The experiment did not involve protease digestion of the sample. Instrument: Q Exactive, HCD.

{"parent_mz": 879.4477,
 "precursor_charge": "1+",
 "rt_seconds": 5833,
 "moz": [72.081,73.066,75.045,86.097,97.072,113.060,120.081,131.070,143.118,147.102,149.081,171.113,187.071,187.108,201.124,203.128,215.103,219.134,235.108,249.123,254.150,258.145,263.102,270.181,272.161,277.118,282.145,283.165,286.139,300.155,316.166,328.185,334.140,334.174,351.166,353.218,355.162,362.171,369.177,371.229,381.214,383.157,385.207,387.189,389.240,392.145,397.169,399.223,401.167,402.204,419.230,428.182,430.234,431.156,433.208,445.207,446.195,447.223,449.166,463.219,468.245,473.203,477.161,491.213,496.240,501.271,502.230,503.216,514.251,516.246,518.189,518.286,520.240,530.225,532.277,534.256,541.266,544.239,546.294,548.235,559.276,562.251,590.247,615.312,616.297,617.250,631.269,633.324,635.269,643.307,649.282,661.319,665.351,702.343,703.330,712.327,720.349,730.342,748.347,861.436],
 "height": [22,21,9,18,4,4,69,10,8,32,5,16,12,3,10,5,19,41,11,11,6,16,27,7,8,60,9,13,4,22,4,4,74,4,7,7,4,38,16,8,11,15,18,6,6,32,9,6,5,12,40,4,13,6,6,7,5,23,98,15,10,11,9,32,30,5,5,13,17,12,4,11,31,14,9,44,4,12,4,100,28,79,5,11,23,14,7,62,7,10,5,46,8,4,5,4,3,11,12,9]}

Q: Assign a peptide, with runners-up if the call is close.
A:
* VDFEGISL - 0.99

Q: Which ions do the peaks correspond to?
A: 219.134 [y2] | 389.240 [y4] | 518.286 [y5] | 665.351 [y6] | 215.103 [b2] | 362.171 [b3] | 491.213 [b4] | 548.235 [b5] | 661.319 [b6] | 748.347 [b7] | 201.124 [y2-H2O] | 371.229 [y4-H2O] | 473.203 [b4-H2O] | 530.225 [b5-H2O] | 643.307 [b6-H2O] | 730.342 [b7-H2O] | 187.108 [a2] | 334.174 [a3] | 463.219 [a4] | 520.240 [a5] | 633.324 [a6] | 861.436 [precursor-H2O] | 258.145 [internal GIS] | 282.145 [internal EGI-H2O] | 300.155 [internal EGI] | 334.140 [internal FEG] | 387.189 [internal EGIS] | 392.145 [internal DFE] | 447.223 [internal FEGI] | 449.166 [internal DFEG] | 72.081 [Imm-V] | 86.097 [Imm-L/I] | 120.081 [Imm-F]